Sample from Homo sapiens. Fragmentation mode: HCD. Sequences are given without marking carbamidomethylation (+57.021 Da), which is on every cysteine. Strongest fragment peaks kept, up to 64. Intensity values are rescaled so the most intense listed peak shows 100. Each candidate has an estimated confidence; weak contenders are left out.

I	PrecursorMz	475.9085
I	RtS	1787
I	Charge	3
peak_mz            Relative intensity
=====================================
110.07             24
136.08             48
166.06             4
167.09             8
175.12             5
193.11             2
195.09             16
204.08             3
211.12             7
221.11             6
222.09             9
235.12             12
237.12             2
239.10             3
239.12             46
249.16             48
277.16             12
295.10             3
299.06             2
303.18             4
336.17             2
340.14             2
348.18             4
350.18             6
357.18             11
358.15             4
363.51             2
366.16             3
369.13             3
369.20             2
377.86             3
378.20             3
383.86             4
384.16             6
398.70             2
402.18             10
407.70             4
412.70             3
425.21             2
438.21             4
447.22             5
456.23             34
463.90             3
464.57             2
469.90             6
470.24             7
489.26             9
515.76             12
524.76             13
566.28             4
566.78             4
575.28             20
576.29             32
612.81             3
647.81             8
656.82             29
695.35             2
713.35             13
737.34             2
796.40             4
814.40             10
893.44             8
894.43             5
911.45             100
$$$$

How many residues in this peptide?
Its length is 11 residues.

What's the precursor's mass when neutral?
1424.704 Da, the result of (m/z minus 1.00728) times 3.

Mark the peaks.
mz,ion
110.07,immonium H
136.08,immonium Y
175.12,y1
211.12,int(TH-CO)
221.11,int(TH-H2O)
235.12,int(HP)
239.12,int(TH)
249.16,a2
277.16,b2
303.18,y2
336.17,int(THP)
350.18,y8+++
383.86,y9+++
398.70,y6-H2O++
402.18,int(YTH)
407.70,y6++
438.21,y10+++
447.22,y7-H2O++
456.23,y7++
469.90,prec-H2O+++
470.24,prec-NH3+++
489.26,y3
515.76,y8-H2O++
524.76,y8++
566.28,y9-H2O++
566.78,y9-NH3++
575.28,y9++
576.29,y4
647.81,y10-H2O++
656.82,y10++
695.35,b6-H2O
713.35,prec++
737.34,int(PTHSWQ)
796.40,y6-H2O
814.40,y6
893.44,y7-H2O
894.43,y7-NH3
911.45,y7

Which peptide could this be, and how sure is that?
LYTHPTHSWQR [99%]